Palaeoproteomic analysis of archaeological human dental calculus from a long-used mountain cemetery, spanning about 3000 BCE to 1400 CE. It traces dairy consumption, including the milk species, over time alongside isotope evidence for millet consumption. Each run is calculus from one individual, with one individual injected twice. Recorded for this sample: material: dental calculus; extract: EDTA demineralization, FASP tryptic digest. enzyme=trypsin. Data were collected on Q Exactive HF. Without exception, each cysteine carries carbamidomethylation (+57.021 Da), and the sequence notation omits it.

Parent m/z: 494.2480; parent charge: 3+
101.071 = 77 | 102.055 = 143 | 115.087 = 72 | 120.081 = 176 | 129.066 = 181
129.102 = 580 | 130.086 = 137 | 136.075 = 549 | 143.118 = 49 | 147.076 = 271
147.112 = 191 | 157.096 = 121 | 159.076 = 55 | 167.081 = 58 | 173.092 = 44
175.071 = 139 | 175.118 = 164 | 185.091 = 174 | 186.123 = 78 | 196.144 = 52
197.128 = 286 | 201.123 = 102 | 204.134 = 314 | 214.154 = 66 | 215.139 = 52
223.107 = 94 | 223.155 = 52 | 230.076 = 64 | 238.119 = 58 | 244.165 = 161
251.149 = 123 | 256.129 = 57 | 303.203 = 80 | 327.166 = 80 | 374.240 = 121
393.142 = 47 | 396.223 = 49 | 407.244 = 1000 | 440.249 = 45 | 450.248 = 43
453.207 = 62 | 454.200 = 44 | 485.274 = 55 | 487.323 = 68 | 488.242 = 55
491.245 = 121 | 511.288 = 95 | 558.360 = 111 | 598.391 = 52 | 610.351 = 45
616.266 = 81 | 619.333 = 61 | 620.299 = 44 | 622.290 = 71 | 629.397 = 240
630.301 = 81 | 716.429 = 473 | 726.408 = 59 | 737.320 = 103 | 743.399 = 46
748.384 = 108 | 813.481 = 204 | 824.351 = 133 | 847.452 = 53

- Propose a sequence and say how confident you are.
  QINDYVEKGTQ[+0.9840]GK (highly likely, 95%)

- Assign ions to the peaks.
  147.112 = y1 +K | 204.134 = y2 +G | 491.245 = y5 +GTQ[+0.9840] | 619.333 = y6 +K | 748.384 = y7 +E | 847.452 = y8 +V | 620.299 = y11 2+ +NDY | 129.102 = y1-H2O | 130.086 = y1-NH3 | 186.123 = y2-H2O | 453.207 = b4-H2O | 454.200 = b4-NH3 | 616.266 = b5-H2O | 630.301 = b11-H2O 2+ | 101.071 = a1 | 214.154 = a2 | 488.242 = precursor-H2O 3+ | 393.142 = int(NDY) | 102.055 = imm. E | 136.075 = imm. Y

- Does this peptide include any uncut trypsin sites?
  1, on the C-terminal side of K8.

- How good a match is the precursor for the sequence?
  Calc. m/z 494.2475, error +1.1 ppm.